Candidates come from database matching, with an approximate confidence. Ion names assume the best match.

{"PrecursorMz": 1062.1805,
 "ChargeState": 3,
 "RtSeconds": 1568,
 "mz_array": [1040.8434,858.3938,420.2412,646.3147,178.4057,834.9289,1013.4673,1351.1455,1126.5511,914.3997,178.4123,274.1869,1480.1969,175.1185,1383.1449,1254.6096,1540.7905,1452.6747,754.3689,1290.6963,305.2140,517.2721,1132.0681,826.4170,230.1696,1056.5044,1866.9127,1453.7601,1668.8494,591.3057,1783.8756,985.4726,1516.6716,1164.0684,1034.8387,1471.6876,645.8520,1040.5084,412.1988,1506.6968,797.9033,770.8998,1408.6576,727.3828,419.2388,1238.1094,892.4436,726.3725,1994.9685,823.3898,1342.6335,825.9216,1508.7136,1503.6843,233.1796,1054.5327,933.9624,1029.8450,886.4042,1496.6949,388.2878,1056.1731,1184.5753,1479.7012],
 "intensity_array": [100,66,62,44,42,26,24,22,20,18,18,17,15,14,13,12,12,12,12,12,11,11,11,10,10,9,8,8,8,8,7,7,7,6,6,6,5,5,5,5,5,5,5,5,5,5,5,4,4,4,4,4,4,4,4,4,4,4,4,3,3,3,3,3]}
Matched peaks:
y1 +R	175.1185
y2 +V	274.1869
y4 +NE	517.2721
y5 +E	646.3147
y7 +PD	858.3938
y8 +K(tmtpro)	1290.6963
y8^2	645.8520
y9 +Y	1453.7601
y9^2	727.3828
y10 +S	1540.7905
y10^2	770.8998
y11 +Q	1668.8494
y11^2	834.9289
y12 +D	1783.8756
y12^2	892.4436
y20^2	1383.1449
b1 +(tmtpro)-N(deam)	420.2412
b3 +GN	591.3057
b4 +Y	754.3689
b5 +C(cam)	914.3997
b6 +V	1013.4673
b7 +L	1126.5511
b8 +Q	1254.6096
b10 +M(ox)D	1516.6716
b14^2	1164.0684
y11-18^2	825.9216
y11-17^2	826.4170
y13-64	1866.9127
y14-64	1994.9685
y20-64^2	1351.1455
b10-64	1452.6747
b20-18^2	1496.6949
a4	726.3725
a5	886.4042
a6	985.4726
p-64^3	1040.8434
p-18^3	1056.1731
p-17^3	1056.5044
intact tag	305.2140
Candidate sequences: {"(tmtpro)-N(deam)GNYC(cam)VLQM(ox)DQSYK(tmtpro)PDENEVR": "confident, 99%"}
Formula: C122[13C]14H212N32[15N]4O47S2 | Monoisotopic mass: 3183.5098 Da | Mass error: +3.1 ppm | Matched intensity: 78% | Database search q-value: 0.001 | Protein: Bifunctional purine biosynthesis protein ATIC (ATIC, P31939) | Taxon: Homo sapiens | Neutral mass: 3183.520 Da | Order not shown by the fragments: G2-N3, P15-D16, N18-E19

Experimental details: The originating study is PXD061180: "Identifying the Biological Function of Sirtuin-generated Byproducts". Biological source: Homo sapiens. Sample conditions: strain: HCT116; material: cell lysate; extract: soluble fraction after 48-58 °C heat gradient; multiplexed treatments: water control, O-acetyl-ADP-ribose, ADP-ribose, nicotinamide, NAD, AMP (1 mM each). Digestion enzyme: trypsin. Recorded with HCD fragmentation (instrument: Orbitrap Fusion Lumos).